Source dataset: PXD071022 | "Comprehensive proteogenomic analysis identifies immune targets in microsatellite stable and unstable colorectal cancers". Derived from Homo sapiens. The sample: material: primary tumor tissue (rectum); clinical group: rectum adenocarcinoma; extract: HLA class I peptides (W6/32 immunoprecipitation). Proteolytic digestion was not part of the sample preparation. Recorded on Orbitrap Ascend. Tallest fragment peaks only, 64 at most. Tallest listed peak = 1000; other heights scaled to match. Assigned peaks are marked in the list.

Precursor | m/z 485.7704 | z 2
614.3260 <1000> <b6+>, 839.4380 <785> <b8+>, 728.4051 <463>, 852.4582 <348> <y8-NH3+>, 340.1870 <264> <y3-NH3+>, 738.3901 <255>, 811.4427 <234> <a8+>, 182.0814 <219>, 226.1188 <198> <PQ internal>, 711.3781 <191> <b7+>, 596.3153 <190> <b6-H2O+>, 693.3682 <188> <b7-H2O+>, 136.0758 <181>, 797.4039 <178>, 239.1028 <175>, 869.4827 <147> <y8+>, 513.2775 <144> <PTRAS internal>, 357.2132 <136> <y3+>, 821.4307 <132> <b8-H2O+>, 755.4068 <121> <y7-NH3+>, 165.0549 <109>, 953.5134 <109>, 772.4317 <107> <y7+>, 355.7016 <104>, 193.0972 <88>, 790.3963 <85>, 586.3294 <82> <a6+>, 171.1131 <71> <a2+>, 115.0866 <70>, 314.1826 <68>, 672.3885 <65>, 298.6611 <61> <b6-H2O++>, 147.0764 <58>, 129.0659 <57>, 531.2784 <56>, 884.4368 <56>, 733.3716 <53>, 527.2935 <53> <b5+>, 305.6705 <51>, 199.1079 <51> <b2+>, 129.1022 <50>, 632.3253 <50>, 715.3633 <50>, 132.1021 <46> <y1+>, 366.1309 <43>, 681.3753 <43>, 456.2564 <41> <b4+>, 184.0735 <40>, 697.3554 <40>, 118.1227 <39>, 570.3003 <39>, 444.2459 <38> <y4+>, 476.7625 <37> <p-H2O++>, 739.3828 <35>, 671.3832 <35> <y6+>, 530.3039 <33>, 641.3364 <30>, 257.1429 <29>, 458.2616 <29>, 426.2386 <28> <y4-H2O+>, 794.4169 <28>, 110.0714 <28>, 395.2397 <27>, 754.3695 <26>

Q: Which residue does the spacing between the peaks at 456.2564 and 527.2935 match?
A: Spacing 71.0371 -> alanine (A), residue mass 71.0371.

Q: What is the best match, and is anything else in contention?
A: TPTRASPQL (near certain, 99%)

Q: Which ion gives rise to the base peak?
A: The signal at m/z 614.3260 corresponds to b6+, namely the first 6 residues (TPTRAS), charge 1+.